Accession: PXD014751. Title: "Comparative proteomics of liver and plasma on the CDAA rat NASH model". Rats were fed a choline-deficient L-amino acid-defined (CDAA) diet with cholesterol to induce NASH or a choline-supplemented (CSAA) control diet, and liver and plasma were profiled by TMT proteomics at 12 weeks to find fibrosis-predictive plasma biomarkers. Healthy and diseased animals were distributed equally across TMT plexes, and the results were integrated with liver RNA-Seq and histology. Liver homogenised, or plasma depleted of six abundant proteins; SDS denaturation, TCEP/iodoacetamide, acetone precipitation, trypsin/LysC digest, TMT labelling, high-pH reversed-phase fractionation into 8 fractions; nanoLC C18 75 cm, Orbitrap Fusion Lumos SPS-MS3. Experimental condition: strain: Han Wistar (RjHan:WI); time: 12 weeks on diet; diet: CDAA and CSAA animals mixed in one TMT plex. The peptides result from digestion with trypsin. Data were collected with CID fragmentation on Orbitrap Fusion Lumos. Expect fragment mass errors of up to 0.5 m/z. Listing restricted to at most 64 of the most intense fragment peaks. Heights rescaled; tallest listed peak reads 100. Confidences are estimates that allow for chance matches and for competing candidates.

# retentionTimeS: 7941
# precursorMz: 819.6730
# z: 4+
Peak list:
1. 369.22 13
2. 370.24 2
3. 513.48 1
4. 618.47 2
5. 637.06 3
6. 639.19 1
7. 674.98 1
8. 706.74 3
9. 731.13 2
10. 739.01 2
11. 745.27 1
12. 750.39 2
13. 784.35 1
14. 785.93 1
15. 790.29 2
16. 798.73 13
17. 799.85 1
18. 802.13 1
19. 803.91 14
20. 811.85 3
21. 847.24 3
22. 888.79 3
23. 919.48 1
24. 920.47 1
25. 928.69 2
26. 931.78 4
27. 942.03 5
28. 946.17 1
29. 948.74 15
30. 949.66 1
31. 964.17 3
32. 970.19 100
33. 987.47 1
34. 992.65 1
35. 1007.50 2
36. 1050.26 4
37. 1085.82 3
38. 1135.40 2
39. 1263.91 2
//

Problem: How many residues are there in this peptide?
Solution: 25 residues.

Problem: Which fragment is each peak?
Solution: 970.19 b22+++, 369.22 y3, 931.78 b21+++, 1050.26 b14++, 1085.82 b15++, 847.24 b10++, 888.79 b20+++, 928.69 b11++, 1007.50 y9, 739.01 b8++, 370.24 y3 isotope

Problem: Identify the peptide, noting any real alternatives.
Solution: [+229.1629]-M[+15.9949]YQK[+229.1629]PIIQSEYGADAVSGLHEDPPR [almost certain]

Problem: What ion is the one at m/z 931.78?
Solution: The ion at m/z 931.78 is b21+++, corresponding to the first 21 residues (MYQKPIIQSEYGADAVSGLHE), charge 3+.

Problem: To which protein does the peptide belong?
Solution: Beta-glucuronidase (Gusb, P06760), residues 527 to 551.

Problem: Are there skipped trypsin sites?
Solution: No site was missed.

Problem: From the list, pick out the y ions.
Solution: y3 and y9.